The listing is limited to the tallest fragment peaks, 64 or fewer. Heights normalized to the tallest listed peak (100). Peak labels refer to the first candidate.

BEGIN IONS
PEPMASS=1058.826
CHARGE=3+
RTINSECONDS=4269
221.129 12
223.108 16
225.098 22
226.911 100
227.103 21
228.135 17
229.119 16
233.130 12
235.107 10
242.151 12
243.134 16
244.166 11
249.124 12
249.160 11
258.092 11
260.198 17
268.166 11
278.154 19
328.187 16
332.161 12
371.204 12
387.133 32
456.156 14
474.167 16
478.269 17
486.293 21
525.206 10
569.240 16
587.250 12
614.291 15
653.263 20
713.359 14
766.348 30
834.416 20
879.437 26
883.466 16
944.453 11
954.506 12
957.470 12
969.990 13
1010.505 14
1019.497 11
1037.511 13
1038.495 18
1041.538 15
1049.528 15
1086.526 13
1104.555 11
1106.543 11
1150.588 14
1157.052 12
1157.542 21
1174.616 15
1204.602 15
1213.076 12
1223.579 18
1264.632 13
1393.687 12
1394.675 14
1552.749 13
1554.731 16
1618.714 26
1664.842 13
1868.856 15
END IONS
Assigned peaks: {"y2 +MK": 278.154, "y4 +SI": 478.269, "y8": 957.470, "y9 +E": 1086.526, "y10 +H": 1223.579, "y12 +GI": 1393.687, "y17": 1868.856, "y21(2+)": 1157.052, "y25(2+)": 1394.675, "b2 +C(cam)P": 258.092, "b3 +E": 387.133, "b4 +S": 474.167, "b5 +L": 587.250, "b4-H2O": 456.156, "b5-H2O": 569.240, "int AGI": 242.151, "int PSF": 332.161}
Ranking:
1) C(cam)PESLFQPSFLGMESAGIHETTYNSIMK: 0.90
Monoisotopic mass: 3173.4508 Da; Matched intensity: 24%; Measured neutral mass: 3173.456 Da

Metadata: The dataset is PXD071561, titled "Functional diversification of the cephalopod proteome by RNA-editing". Derived from Doryteuthis pealeii. The study examines how extensive ADAR-mediated RNA editing in the squid Doryteuthis pealeii diversifies its proteome. Recoded peptides were measured by quantitative proteomics, together with acetylation, ADP-ribosylation and ubiquitin enrichments and matching abundance runs, to assess effects on protein stability, localization, modifications and activity. Digestion: trypsin. Fragment spectra were generated by HCD and measured on Orbitrap Exploris 480.